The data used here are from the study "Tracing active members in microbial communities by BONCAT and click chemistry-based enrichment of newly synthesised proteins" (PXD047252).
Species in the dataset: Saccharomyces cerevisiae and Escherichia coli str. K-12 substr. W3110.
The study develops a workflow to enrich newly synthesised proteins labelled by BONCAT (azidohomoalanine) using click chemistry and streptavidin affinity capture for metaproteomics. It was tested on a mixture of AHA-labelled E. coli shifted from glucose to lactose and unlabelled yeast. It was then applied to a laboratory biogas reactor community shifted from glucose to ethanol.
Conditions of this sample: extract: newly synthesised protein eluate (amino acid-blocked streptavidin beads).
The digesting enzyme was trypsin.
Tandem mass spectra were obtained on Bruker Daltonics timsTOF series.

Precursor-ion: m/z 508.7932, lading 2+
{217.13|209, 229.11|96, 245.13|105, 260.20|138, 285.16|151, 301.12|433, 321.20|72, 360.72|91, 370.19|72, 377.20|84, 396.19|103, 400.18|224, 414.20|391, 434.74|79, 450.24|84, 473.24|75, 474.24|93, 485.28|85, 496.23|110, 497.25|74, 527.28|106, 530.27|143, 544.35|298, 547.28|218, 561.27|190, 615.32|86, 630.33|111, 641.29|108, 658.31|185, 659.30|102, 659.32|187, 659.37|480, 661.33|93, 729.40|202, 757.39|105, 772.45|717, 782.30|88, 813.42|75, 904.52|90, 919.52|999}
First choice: PFLDGQVIK
P(correct): 0.99
Mods: none
Elemental formula: C48H77N11O13
Bond coverage: 6 of 8
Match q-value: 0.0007
Taxon: Escherichia coli
Labelled peaks:
a(2) 217.13
b(2) 245.13
y(2) 260.20
GQV internal 285.16
DGQ internal 301.12
LDGQ internal 414.20
b(4) 473.24
y(5) 544.35
a(6) 630.33
b(6)-NH3 641.29
b(6) 658.31
y(6) 659.37
a(7) 729.40
b(7) 757.39
y(7) 772.45
y(8) 919.52